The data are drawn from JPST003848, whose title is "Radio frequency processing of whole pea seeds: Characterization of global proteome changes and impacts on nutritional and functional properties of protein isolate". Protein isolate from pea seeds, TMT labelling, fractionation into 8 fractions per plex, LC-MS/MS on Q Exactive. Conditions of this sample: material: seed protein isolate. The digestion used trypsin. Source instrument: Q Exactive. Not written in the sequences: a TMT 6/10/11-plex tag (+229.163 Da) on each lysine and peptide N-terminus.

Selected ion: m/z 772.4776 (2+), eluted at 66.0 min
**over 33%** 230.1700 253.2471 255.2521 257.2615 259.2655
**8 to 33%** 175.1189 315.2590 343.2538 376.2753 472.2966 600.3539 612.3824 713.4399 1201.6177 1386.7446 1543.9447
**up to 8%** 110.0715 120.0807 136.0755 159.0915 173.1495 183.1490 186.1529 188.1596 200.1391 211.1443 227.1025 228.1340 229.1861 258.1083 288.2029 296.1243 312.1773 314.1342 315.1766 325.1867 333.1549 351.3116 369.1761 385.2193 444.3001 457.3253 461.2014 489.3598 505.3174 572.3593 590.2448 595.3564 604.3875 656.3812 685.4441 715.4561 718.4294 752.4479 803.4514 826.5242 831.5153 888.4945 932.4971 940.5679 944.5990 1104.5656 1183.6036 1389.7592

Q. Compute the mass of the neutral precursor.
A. Mass (neutral) 1542.941 Da, computed as (m/z − 1.00728) × 2.

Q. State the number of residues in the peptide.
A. It contains 9 residues.

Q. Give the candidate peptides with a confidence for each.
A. IEQLLNVEK
Certainty: almost certain, 99%

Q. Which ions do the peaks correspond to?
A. 230.1700 is whole tag, 315.2590 is a1, 343.2538 is b1, 600.3539 is b3, 376.2753 is y1, 472.2966 is b2, 713.4399 is b4, 1543.9447 is p, 940.5679 is b6, 505.3174 is y2, 826.5242 is b5, 718.4294 is y4, 572.3593 is a3, 831.5153 is y5, 685.4441 is a4, 444.3001 is a2, 604.3875 is y3, 944.5990 is y6

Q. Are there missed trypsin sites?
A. Missed sites: 0.

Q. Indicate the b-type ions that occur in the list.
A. b1, b2, b3, b4, b5 and b6.